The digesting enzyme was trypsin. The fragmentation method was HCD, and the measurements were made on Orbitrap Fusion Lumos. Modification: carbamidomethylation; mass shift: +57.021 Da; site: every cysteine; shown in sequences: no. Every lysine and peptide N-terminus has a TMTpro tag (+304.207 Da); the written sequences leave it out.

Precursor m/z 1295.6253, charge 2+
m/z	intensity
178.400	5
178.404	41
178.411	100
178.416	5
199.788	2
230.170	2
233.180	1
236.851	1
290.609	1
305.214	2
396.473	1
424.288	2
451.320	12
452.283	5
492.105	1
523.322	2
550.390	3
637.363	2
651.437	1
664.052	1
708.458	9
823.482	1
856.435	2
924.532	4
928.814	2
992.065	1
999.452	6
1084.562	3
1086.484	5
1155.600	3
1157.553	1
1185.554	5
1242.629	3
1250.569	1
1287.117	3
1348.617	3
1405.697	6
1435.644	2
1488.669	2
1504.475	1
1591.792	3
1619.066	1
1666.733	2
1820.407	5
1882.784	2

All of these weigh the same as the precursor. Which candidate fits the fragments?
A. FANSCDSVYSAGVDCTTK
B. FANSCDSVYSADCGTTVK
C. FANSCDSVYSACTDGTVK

Best fit: C

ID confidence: almost certain
Matched peaks:
ion	m/z
y1	451.320
y4	708.458
y10	1405.697
b6	999.452
b7	1086.484
b8	1185.554
b1	452.283
y6	924.532
y9	1242.629
y7	1084.562
y8	1155.600
prec-NH3(2+)	1287.117
y12	1591.792
b9	1348.617
y2	550.390
a1	424.288
b10	1435.644
b14	1882.784
cleaved tag	305.214
b3	637.363
b11-H2O	1488.669
b2	523.322
y3	651.437
y5	823.482
a8	1157.553